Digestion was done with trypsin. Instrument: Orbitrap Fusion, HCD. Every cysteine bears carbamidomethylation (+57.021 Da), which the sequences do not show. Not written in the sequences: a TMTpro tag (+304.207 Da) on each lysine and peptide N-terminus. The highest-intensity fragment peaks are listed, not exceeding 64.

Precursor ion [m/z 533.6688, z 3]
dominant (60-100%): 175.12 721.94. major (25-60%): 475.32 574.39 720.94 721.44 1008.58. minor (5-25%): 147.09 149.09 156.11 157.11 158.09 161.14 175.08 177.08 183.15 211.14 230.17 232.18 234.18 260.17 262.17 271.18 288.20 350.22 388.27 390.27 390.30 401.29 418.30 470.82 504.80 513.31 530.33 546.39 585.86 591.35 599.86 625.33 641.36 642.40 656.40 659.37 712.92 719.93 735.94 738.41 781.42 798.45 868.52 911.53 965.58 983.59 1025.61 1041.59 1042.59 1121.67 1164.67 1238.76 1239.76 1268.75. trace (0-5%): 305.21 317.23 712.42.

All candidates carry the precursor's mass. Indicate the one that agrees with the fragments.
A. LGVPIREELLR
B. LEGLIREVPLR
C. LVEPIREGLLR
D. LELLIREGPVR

A; LGVPIREELLR. In terms of matched b and y ions, the counts are 14 for A, 5 for B, 7 for C and 3 for D.

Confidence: confident
Fragment annotation: y1-18 (157.11) | y1-17 (158.09) | y1 (175.12) | internal PI-28 (183.15) | internal PI (211.14) | y2-17 (271.18) | y2 (288.20) | intact tag (305.21) | a1 (390.30) | y3 (401.29) | b1 (418.30) | b6^2 (470.82) | b2 (475.32) | y8-17^2 (504.80) | y8^2 (513.31) | y4 (530.33) | a3 (546.39) | b3 (574.39) | y10^2 (591.35) | b8^2 (599.86) | internal PIREE (625.33) | y5-18 (641.36) | b9^2 (656.40) | y5 (659.37) | internal PIREEL (738.41) | y6-17 (798.45) | y7-17 (911.53) | y8-17 (1008.58) | y8 (1025.61) | y10-17 (1164.67)